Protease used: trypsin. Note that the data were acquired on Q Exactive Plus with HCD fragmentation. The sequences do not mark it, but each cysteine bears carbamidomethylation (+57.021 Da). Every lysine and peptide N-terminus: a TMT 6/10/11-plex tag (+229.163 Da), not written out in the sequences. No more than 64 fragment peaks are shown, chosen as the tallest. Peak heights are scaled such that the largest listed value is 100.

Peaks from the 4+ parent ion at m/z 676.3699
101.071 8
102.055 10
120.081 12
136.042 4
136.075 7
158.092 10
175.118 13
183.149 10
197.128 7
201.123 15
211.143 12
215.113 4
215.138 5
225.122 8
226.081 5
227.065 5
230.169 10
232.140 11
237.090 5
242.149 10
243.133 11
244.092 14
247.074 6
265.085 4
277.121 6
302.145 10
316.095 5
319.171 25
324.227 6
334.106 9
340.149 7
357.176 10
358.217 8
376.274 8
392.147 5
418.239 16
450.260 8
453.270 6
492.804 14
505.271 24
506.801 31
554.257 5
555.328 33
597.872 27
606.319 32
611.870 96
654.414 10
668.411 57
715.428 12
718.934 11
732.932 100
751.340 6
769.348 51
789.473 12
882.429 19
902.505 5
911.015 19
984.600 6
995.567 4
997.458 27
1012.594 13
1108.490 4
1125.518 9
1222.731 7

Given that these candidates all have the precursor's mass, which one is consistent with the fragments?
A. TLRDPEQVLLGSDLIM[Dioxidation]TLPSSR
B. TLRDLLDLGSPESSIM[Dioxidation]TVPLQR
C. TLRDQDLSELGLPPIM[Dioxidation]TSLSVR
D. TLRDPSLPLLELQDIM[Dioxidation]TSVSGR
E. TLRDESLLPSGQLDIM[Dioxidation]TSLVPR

D: TLRDPSLPLLELQDIM[Dioxidation]TSVSGR. Series b and y, matched ions: 3 for A, 3 for B, 3 for C, 22 for D and 3 for E.

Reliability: 90%
Assignments:
m/z 175.118: y(1)
m/z 232.140: y(2)
m/z 319.171: y(3)
m/z 418.239: y(4)
m/z 505.271: y(5)
m/z 606.319: y(6)
m/z 769.348: y(7)
m/z 882.429: y(8)
m/z 997.458: y(9)
m/z 1125.518: y(10)
m/z 715.428: b(4)
m/z 358.217: b(4) 2+
m/z 450.260: b(6) 2+
m/z 1012.594: b(7)
m/z 506.801: b(7) 2+
m/z 555.328: b(8) 2+
m/z 1222.731: b(9)
m/z 611.870: b(9) 2+
m/z 668.411: b(10) 2+
m/z 732.932: b(11) 2+
m/z 789.473: b(12) 2+
m/z 911.015: b(14) 2+
m/z 158.092: y(1)-NH3
m/z 215.113: y(2)-NH3
m/z 302.145: y(3)-NH3
m/z 751.340: y(7)-H2O
m/z 1108.490: y(10)-NH3
m/z 554.257: y(10)-H2O 2+
m/z 995.567: b(7)-NH3
m/z 902.505: b(14)-NH3 2+
m/z 984.600: a(7)
m/z 183.149: internal LP-CO
m/z 201.123: internal SL
m/z 211.143: internal LP
m/z 215.138: internal LE-CO
m/z 225.122: internal LE-H2O
m/z 237.090: internal M[Dioxidation]T-CO
m/z 242.149: internal LQ
m/z 243.133: internal LE
m/z 244.092: internal QD
m/z 247.074: internal M[Dioxidation]T-H2O
m/z 265.085: internal M[Dioxidation]T
m/z 277.121: internal IM[Dioxidation]
m/z 324.227: internal LPL
m/z 357.176: internal LQD
m/z 392.147: internal DIM[Dioxidation]
m/z 453.270: internal PLLE
m/z 101.071: imm Q
m/z 102.055: imm E
m/z 230.169: intact tag